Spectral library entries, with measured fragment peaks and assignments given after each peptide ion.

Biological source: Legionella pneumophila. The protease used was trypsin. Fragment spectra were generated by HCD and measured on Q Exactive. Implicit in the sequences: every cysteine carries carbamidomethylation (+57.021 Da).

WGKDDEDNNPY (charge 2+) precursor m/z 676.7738
101.071 = 1
104.053 = 3
110.072 = 2
129.102 = 6
130.065 = 2
132.081 = 2
136.076 = 2 [Y immonium]
147.113 = 1
159.092 = 8 [W immonium]
170.060 = 2
175.119 = 1
182.081 = 2 [y1]
186.124 = 2 [int. GK]
187.144 = 25
214.581 = 2
215.139 = 13
233.128 = 2
243.134 = 4
244.165 = 4
245.077 = 2 [int. DE]
246.091 = 2
247.128 = 1
279.134 = 100 [y2]
286.140 = 1
302.363 = 2
314.098 = 2
332.109 = 1
355.176 = 2 [b3-17]
359.123 = 6
372.203 = 1 [b3]
393.176 = 2 [y3]
418.211 = 6
429.197 = 2
430.201 = 3
487.230 = 2 [b4]
501.274 = 1
520.683 = 3
529.196 = 3 [b9-17^2]
537.710 = 2 [b9^2]
602.256 = 3 [b5]
612.371 = 1
613.367 = 5
631.323 = 2
713.289 = 1 [b6-18]
731.299 = 3 [b6]
732.371 = 3
831.312 = 2
846.326 = 3 [b7]
871.305 = 1
888.332 = 2
892.401 = 4
942.357 = 1 [b8-18]
943.339 = 2 [b8-17]
960.369 = 6 [b8]
1006.444 = 6
1012.368 = 2
1022.351 = 1
1029.391 = 2
1039.373 = 2
1040.359 = 3
1056.401 = 2 [b9-18]
1057.385 = 8 [b9-17]
1074.412 = 16 [b9]
1137.484 = 7
Assignment confidence: secure, 99%

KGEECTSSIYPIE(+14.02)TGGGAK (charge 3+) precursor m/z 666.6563
101.071 = 10
102.055 = 4 [E immonium]
119.049 = 4
120.081 = 4
129.102 = 10 [y1-18]
130.086 = 6 [y1-17]
136.076 = 100 [Y immonium]
147.113 = 13 [y1]
182.081 = 6
183.149 = 22 [int. PI-28]
186.087 = 4 [int. GGA]
208.108 = 7
209.092 = 4
211.144 = 10 [int. PI]
242.150 = 5
245.113 = 6 [int. E(+14.02)T]
246.181 = 7
251.102 = 14
259.074 = 5
277.085 = 11
279.097 = 6
296.197 = 4
332.193 = 4 [y4]
338.134 = 14
354.202 = 5 [int. PIE(+14.02)]
373.171 = 15
389.214 = 9 [y5]
393.176 = 4
413.225 = 6 [y9-18^2]
422.168 = 5
422.232 = 36 [y9^2]
431.173 = 5 [b8-18^2]
485.170 = 25
486.238 = 5
489.271 = 5
490.262 = 17 [y6]
492.245 = 9
503.764 = 10 [y10^2]
526.310 = 4
556.243 = 9
562.323 = 4
584.237 = 4
585.305 = 4
593.335 = 7
615.310 = 4 [y7-18]
625.334 = 34
633.320 = 38 [y7]
639.393 = 4
657.333 = 31
731.412 = 49
746.404 = 20 [y8]
754.421 = 7
825.455 = 7
830.481 = 6
843.457 = 87 [y9]
861.341 = 19 [b8-18]
879.351 = 24 [b8]
926.505 = 9
964.440 = 5 [a9]
974.425 = 11 [b9-18]
992.435 = 43 [b9]
1006.520 = 11 [y10]
1055.548 = 4
1155.498 = 13 [b10]
Assignment confidence: probable, 90%

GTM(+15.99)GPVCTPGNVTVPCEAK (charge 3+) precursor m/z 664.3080
129.103 = 15 [y1-18]
130.087 = 5 [y1-17]
136.076 = 5
141.103 = 31
147.113 = 15 [y1]
155.082 = 6
169.098 = 36
173.129 = 9
182.082 = 12
183.113 = 5
201.087 = 5
201.124 = 71 [y2-17]
212.327 = 14
218.150 = 5 [y2]
229.119 = 10
258.091 = 6
260.197 = 46
269.125 = 19 [int. PGN]
272.125 = 8
298.140 = 19
302.366 = 8
302.642 = 7 [y5^2]
340.198 = 5
347.193 = 5 [y3]
363.134 = 5 [b4]
368.193 = 8 [int. PGNV]
369.178 = 14
387.134 = 12 [int. PCE]
435.224 = 5
458.171 = 9 [int. PCEA]
469.241 = 5 [int. PGNVT]
472.278 = 9
482.267 = 13
507.225 = 6 [y4]
541.245 = 8 [b6-18]
559.256 = 7 [b6]
561.247 = 4
572.329 = 7
586.294 = 7 [y11^2]
587.974 = 33
600.373 = 6
604.277 = 100 [y5]
686.301 = 10
697.371 = 6
701.276 = 5 [b7-18]
703.346 = 16 [y6]
704.339 = 12
719.288 = 5 [b7]
731.432 = 5
732.891 = 11
751.862 = 15
797.412 = 15
799.385 = 7
802.324 = 7 [b8-18]
804.394 = 41 [y7]
817.423 = 6
820.334 = 6 [b8]
832.930 = 12
881.457 = 14
903.462 = 6 [y8]
927.553 = 12
963.528 = 33
1088.452 = 6 [b11]
1171.580 = 5 [y11]
Assignment confidence: secure, 99%